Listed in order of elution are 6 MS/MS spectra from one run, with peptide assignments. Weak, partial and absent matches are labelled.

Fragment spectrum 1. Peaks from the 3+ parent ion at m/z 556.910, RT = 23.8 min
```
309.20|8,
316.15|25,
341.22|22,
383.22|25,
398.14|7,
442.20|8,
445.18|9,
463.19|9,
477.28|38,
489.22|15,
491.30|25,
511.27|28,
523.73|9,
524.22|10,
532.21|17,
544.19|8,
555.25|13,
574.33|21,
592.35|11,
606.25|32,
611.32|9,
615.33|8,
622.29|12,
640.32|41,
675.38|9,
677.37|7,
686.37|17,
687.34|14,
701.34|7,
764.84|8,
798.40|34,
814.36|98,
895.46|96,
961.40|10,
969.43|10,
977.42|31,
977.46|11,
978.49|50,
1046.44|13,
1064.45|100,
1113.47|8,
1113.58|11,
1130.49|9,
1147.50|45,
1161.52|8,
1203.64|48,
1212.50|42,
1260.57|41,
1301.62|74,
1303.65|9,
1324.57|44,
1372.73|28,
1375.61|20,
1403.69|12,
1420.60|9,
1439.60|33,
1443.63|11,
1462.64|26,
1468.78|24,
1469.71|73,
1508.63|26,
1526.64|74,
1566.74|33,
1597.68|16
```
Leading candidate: AASDLM[+15.9949]SYC[+71.0371]EQHAR [99%]
PTMs: oxidation on M6 and propionamide on C9; Molecular formula: C67H105N21O25S2; Organism: Homo sapiens
Assignments:
316.15: SDL internal
383.22: y3+
398.14: M[+15.9949]SY internal
463.19: SDLM[+15.9949] internal
489.22: y7++
511.27: y4+
523.73: y8-H2O++
524.22: y8-NH3++
606.25: y9++
640.32: y5+
814.36: y6+
977.42: y7+
1046.44: y8-H2O+
1064.45: y8+
1147.50: y9-CH4SO+
1260.57: y10-CH4SO+
1324.57: y10+
1375.61: y11-CH4SO+
1439.60: y11+
1462.64: y12-CH4SO+
1508.63: y12-H2O+
1526.64: y12+
1597.68: y13+

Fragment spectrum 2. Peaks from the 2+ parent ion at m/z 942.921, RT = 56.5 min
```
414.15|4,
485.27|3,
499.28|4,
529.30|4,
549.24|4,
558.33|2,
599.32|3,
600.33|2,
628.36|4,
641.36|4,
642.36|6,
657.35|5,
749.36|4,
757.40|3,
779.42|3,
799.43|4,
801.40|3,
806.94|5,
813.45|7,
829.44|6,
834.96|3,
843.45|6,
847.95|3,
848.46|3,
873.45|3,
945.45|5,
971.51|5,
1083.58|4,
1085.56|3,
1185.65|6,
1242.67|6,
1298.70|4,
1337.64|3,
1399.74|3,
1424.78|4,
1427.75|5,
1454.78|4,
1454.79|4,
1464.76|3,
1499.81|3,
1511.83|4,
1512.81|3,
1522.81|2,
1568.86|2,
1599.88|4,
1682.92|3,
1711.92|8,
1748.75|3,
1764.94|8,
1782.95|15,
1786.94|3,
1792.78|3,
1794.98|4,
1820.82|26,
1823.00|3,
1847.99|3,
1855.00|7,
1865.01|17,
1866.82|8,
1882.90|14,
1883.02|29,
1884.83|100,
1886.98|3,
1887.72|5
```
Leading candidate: M[+15.9949]HESLM[+15.9949]LFDSIC[+71.0371]NNK [60%]
Assignments:
414.15: b3+
549.24: y4+
749.36: y6+
1884.83: precursor+

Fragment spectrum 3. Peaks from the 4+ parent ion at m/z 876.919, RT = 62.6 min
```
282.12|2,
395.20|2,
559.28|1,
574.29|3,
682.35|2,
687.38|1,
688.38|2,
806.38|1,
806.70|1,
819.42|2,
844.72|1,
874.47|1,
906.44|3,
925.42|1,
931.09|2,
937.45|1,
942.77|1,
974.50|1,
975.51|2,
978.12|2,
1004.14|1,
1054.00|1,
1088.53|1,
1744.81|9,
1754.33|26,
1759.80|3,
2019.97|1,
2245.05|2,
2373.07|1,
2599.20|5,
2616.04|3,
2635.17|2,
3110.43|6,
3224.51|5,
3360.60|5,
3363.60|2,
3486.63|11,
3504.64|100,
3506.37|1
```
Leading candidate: SGHLTSVHSPEEHSFINSFGHENTWIGLNDR [90%]
PTMs: none; Molecular formula: C153H222N46O50; Organism: Homo sapiens
Assignments:
282.12: b3+
395.20: b4+
574.29: y5+
682.35: b7+
687.38: y6+
806.38: b22+++
819.42: b8+
906.44: b9+
974.50: y8+
1054.00: y18++
1088.53: y9+
1759.80: y15+
2019.97: y17+
2373.07: y20+
2599.20: y22+
3110.43: y27+
3360.60: y29+
3504.64: precursor+

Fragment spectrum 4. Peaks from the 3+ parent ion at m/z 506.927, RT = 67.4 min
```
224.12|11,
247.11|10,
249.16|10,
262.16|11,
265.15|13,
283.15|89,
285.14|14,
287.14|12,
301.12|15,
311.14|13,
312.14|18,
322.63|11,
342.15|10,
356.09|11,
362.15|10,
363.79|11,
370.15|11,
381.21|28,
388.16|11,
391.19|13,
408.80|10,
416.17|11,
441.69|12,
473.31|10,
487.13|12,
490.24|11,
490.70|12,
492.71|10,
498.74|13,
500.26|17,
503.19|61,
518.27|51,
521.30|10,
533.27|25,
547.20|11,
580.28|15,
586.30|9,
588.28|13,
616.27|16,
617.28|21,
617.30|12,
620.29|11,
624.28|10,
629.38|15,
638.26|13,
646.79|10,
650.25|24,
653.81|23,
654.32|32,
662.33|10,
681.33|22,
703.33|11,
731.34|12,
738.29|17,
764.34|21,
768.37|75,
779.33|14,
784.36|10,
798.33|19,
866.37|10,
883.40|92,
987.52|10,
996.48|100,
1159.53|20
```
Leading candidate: VIFYLDSYHFSK [99%]
PTMs: none; Molecular formula: C75H103N15O19; Organism: Homo sapiens
Assignments:
381.21: y3+
498.74: y8++
500.26: y4-H2O+
518.27: y4+
580.28: y9++
653.81: y10++
681.33: y5+
768.37: y6+
866.37: y7-NH3+
883.40: y7+
996.48: y8+
1159.53: y9+

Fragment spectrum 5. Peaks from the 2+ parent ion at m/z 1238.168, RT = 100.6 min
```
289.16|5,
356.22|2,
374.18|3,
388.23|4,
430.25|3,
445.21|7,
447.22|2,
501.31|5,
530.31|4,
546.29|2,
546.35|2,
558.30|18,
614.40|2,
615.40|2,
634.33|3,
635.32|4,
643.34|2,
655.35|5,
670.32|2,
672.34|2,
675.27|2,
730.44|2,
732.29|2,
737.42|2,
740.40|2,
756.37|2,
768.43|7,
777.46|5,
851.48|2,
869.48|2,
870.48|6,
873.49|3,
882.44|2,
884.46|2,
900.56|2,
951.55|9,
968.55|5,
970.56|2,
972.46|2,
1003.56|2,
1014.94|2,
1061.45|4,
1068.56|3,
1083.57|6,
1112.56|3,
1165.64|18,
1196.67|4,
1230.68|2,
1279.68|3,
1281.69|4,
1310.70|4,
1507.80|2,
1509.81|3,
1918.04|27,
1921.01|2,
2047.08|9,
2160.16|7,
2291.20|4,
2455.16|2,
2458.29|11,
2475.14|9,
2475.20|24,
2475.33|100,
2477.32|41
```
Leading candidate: IAMLEPLTVDLNPQYYLLVNR [99%]
PTMs: none; Molecular formula: C114H183N27O32S; Organism: Homo sapiens
Assignments:
289.16: y2+
374.18: MLE internal
388.23: y3+
445.21: AMLE internal
501.31: y4+
558.30: b5+
614.40: y5+
655.35: b6+
768.43: b7+
777.46: y6+
851.48: b8-H2O+
869.48: b8+
968.55: b9+
1083.57: b10+
1165.64: y9+
1196.67: b11+
1279.68: y10+
1310.70: b12+
1507.80: y12+
1918.04: y16+
2047.08: y17+
2160.16: y18+
2291.20: y19+
2475.33: precursor+

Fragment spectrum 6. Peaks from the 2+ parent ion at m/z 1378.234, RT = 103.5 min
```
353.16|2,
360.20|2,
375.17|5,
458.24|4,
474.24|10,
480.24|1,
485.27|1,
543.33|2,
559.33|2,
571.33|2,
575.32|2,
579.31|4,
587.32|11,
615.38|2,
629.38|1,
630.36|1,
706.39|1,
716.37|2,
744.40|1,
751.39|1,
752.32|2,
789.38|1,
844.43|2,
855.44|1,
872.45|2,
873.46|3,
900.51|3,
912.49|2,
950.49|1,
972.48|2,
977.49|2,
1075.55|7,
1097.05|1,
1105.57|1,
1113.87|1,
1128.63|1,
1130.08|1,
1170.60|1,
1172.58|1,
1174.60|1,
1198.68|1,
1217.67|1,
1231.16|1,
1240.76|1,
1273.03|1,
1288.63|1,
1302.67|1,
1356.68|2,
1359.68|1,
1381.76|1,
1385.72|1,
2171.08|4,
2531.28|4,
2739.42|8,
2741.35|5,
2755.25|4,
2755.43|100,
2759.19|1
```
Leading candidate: IALSLMDQPELFQAANLGDLDVLLR [90%]
PTMs: none; Molecular formula: C123H203N31O38S; Organism: Homo sapiens
Assignments:
615.38: y5+
629.38: b6+
744.40: b7+
855.44: b8-NH3+
872.45: b8+
900.51: y8+
1198.68: y11+

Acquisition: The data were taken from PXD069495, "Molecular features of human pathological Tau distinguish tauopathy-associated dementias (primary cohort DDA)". The sample originates from Homo sapiens. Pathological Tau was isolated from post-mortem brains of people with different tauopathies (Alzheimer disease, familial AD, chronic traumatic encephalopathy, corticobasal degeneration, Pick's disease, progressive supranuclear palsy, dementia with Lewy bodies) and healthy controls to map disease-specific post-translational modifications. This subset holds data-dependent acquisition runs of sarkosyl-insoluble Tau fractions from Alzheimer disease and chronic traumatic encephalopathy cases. Experimental condition: material: cerebral cortex; clinical group: chronic traumatic encephalopathy; extract: sarkosyl-insoluble fraction. The peptides come from proteins digested with trypsin. MS used: timsTOF Pro.